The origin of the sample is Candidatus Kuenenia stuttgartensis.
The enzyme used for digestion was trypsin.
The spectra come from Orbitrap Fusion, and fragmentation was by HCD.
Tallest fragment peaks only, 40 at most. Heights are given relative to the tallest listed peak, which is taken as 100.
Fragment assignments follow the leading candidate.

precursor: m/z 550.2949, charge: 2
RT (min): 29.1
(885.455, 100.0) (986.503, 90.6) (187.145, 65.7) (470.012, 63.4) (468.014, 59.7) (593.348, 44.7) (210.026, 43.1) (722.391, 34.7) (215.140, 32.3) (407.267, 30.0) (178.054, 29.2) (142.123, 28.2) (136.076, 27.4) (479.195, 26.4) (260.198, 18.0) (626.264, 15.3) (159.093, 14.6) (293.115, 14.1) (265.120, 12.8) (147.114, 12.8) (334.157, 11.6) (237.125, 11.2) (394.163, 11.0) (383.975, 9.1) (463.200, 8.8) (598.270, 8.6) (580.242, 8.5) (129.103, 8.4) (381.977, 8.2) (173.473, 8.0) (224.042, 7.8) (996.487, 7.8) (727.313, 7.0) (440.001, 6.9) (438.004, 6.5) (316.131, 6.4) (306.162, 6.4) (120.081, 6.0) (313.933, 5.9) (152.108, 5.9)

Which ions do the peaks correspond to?
imm. F	120.081
y1-H2O	129.103
imm. Y	136.076
y1	147.114
imm. W	159.093
a2	187.145
b2	215.140
TY-CO internal	237.125
y2	260.198
TY internal	265.120
YE internal	293.115
WF-CO internal	306.162
EW internal	316.131
WF internal	334.157
TYE internal	394.163
y3	407.267
EWF internal	463.200
YEW internal	479.195
TYEW internal	580.242
y4	593.348
YEWF internal	626.264
y5	722.391
y6	885.455
y7	986.503

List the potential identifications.
ITYEWFLK (0.99)

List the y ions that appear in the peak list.
y1, y2, y3, y4, y5, y6 and y7.

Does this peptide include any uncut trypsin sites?
Missed sites: 0.

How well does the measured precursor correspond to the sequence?
The computed m/z is 550.2948; the error is therefore +0.2 ppm.

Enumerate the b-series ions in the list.
b2.